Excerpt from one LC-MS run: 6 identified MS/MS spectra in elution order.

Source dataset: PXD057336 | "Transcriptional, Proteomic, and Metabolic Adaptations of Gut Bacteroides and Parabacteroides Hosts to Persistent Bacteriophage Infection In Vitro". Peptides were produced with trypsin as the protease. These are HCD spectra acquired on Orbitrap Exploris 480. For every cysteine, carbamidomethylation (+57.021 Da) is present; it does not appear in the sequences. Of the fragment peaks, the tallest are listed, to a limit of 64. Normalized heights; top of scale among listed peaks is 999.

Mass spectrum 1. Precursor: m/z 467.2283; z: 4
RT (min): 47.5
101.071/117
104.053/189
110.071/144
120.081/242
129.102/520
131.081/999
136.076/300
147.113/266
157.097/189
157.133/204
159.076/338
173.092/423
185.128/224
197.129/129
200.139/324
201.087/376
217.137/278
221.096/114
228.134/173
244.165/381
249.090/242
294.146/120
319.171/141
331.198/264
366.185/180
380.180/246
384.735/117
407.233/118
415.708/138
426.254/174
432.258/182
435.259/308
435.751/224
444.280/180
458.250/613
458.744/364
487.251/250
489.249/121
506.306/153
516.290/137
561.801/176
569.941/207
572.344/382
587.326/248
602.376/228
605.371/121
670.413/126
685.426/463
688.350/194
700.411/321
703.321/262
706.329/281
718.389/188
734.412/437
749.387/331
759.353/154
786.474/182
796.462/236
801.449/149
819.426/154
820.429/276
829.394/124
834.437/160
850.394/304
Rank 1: SAAGDAHLGHVFTDGPADK (strong, 90%)
Fragment matches: 147.113 [y1], 487.251 [y5], 703.321 [y7], 850.394 [y8], 569.941 [y17+++], 159.076 [b2], 129.102 [y1-H2O], 131.081 [a2], 110.071 [imm(H)], 120.081 [imm(F)]
Likely also present: M(ox)TIQLSPK, 2+, precursor 467.26. Ions: 244.165 [y2], 249.090 [b2], 331.198 [y3], 444.280 [y4], 685.426 [y6], 786.474 [y7]

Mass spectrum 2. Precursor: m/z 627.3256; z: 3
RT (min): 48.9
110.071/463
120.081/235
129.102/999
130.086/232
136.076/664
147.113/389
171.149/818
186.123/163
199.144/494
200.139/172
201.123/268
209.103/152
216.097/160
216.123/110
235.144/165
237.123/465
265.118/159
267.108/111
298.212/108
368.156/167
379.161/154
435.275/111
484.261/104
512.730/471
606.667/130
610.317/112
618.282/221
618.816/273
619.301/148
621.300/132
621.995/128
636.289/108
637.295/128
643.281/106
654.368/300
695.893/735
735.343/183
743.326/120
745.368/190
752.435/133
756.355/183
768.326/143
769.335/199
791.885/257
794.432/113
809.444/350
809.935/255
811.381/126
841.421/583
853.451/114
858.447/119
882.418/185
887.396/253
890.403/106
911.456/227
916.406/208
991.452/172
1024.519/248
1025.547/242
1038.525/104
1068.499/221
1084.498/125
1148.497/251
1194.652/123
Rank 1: VVVLLAHPNM(ox)ENSQANK (strong, 90%)
Fragment matches: 147.113 [y1], 1148.497 [y10], 643.281 [y11++], 735.343 [y13++], 791.885 [y14++], 841.421 [y15++], 199.144 [b2], 298.212 [b3], 129.102 [y1-H2O], 130.086 [y1-NH3], 1084.498 [y10-CH4SO], 171.149 [a2], 110.071 [imm(H)]
Likely also present: AENERPTLIIGHTVM(ox)GK, 3+, precursor 628.00. Ions: 745.368 [y7], 858.447 [y8], 911.456 [b8], 1194.652 [b11]

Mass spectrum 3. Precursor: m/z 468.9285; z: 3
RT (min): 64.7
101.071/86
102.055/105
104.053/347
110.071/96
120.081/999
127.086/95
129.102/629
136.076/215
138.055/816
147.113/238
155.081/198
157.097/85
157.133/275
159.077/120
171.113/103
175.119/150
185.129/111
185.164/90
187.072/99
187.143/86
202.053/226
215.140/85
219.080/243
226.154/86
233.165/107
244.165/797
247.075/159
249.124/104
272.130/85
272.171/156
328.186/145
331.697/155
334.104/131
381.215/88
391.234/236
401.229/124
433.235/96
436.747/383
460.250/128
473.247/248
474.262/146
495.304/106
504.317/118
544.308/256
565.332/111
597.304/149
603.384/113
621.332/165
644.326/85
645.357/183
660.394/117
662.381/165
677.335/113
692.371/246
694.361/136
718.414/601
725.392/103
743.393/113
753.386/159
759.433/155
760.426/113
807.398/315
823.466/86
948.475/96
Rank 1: GETLKDVPAISFK (very strong, 99%)
Fragment matches: 147.113 [y1], 381.215 [y3], 565.332 [y5], 662.381 [y6], 331.697 [y6++], 187.072 [b2], 644.326 [b6], 743.393 [b7], 129.102 [y1-H2O], 645.357 [y6-NH3], 725.392 [b7-H2O], 621.332 [b12-NH3++], 159.077 [a2], 102.055 [imm(E)], 120.081 [imm(F)]
Likely also present: AM(ox)DVLFPK, 2+, precursor 468.75. Ions: 219.080 [b2], 244.165 [y2], 334.104 [b3], 391.234 [y3], 504.317 [y4], 603.384 [y5], 718.414 [y6]

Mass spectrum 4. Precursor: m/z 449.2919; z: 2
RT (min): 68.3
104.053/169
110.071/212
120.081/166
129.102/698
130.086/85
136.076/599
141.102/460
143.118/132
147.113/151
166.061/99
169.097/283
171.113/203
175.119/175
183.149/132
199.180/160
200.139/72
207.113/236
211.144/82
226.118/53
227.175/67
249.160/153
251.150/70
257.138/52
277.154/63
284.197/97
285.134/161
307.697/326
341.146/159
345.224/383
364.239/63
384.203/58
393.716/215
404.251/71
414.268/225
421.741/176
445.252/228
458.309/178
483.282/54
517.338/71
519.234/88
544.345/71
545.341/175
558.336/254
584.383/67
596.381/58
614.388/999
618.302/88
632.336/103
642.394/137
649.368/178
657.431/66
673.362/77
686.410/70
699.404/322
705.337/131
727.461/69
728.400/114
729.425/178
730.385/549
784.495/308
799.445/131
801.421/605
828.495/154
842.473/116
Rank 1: LGLPLGTVK (very strong, 99%)
Fragment matches: 147.113 [y1], 404.251 [y4], 517.338 [y5], 614.388 [y6], 307.697 [y6++], 364.239 [y7++], 784.495 [y8], 171.113 [b2], 284.197 [b3], 129.102 [y1-H2O], 130.086 [y1-NH3], 596.381 [y6-H2O], 143.118 [a2]
Likely also present: AYFHVSPSIGIR, 3+, precursor 449.58. Ions: 175.119 [y1], 345.224 [y3], 458.309 [y4], 519.234 [b4], 545.341 [y5], 618.302 [b5], 642.394 [y6], 705.337 [b6], 729.425 [y7], 828.495 [y8]

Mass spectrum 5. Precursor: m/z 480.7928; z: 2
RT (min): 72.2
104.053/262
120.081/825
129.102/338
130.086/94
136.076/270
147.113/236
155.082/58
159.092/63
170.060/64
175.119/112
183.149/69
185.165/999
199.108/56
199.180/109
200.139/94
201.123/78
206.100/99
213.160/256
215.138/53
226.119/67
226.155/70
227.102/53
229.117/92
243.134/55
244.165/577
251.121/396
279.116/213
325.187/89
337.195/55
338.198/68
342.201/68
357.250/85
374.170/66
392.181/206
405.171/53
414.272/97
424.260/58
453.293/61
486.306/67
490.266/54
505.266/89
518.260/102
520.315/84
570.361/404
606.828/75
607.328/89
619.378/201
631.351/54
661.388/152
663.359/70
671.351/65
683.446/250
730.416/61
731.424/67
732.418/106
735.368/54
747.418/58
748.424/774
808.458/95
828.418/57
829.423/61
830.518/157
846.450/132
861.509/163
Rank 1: VIEVYLPK (very strong, 99%)
Fragment matches: 147.113 [y1], 244.165 [y2], 357.250 [y3], 520.315 [y4], 619.378 [y5], 748.424 [y6], 861.509 [y7], 213.160 [b2], 342.201 [b3], 129.102 [y1-H2O], 130.086 [y1-NH3], 226.155 [y2-H2O], 730.416 [y6-H2O], 185.165 [a2], 374.170 [EVY-H2O internal], 392.181 [EVY internal], 505.266 [IEVY internal], 136.076 [imm(Y)]

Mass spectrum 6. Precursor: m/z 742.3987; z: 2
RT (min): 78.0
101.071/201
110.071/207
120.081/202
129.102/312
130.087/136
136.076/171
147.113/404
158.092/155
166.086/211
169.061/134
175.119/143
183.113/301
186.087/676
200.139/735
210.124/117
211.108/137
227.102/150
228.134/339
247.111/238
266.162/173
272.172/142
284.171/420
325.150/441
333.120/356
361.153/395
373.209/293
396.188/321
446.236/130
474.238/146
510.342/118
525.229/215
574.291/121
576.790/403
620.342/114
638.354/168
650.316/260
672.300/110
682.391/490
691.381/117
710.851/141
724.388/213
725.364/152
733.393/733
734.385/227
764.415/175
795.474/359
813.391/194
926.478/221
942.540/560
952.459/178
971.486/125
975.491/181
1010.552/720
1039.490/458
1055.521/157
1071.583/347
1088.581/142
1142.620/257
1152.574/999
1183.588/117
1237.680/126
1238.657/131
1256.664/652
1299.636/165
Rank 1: QVNAEFLGDLIHK (very strong, 99%)
Fragment matches: 147.113 [y1], 284.171 [y2], 510.342 [y4], 682.391 [y6], 795.474 [y7], 942.540 [y8], 1071.583 [y9], 1142.620 [y10], 1256.664 [y11], 228.134 [b2], 129.102 [y1-H2O], 130.087 [y1-NH3], 266.162 [y2-H2O], 1238.657 [y11-H2O], 210.124 [b2-H2O], 211.108 [b2-NH3], 325.150 [b3-NH3], 396.188 [b4-NH3], 525.229 [b5-NH3], 672.300 [b6-NH3], 101.071 [a1], 200.139 [a2], 733.393 [precursor-H2O++], 110.071 [imm(H)], 120.081 [imm(F)]
Likely also present: NAM(ox)LSNM(ox)ACSLIK, 2+, precursor 742.85. Ions: 186.087 [b2], 333.120 [b3], 620.342 [y5], 691.381 [y6], 952.459 [y8], 1039.490 [y9], 1152.574 [y10]